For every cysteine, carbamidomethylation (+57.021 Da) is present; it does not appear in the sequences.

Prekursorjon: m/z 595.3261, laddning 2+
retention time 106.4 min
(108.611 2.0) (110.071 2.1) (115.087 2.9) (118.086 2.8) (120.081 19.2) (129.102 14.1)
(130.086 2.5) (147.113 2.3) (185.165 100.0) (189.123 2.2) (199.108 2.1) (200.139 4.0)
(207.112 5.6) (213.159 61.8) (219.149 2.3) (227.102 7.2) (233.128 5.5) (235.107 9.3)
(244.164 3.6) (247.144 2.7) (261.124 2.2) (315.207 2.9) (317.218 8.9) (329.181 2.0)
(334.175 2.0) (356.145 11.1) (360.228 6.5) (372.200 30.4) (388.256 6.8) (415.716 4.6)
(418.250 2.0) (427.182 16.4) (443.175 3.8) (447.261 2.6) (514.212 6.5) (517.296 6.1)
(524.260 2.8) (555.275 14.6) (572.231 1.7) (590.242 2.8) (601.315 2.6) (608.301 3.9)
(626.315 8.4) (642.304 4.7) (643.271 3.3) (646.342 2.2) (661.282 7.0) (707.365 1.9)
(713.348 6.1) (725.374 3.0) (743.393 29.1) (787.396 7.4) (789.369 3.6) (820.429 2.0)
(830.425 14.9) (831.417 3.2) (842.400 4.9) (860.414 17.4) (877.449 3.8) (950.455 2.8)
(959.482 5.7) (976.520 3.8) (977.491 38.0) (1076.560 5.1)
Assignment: IVFSPEEAKAV
Reliability: secure
Theoretical neutral mass: 1188.6390 Da; Precursor error: -1.2 ppm; Matched intensity: 76%; Cleavages seen: 10 of 10; Source protein: Succinate--CoA ligase [ADP-forming] subunit beta, mitochondrial (SUCLA2, Q9P2R7); Location: 121-131; Neutral mass: 1188.638 Da; Residues the ladder does not order: none
Peak identities: 118.09 (y1), 120.08 (Imm-F), 185.17 (a2), 189.12 (y2), 199.11 (int PE-CO), 200.14 (int AK), 207.11 (int FS-CO), 213.16 (b2), 219.15 (int VF-CO), 227.10 (int PE), 235.11 (int FS), 247.14 (int VF), 317.22 (y3), 329.18 (int EAK), 334.18 (int VFS), 356.15 (int PEE), 360.23 (b3), 372.20 (y7++), 388.26 (y4), 415.72 (y8++), 427.18 (int PEEA), 443.18 (int SPEE), 447.26 (b4), 517.30 (y5), 555.28 (int PEEAK), 626.32 (int PEEAKA), 646.34 (y6), 743.39 (y7), 830.43 (y8), 959.48 (y9-H2O), 977.49 (y9), 1076.56 (y10)

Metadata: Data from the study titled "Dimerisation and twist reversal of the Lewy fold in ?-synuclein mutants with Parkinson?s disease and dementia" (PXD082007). Sample species: Homo sapiens. Proteolytic enzyme: trypsin. The peptide ions were fragmented by HCD.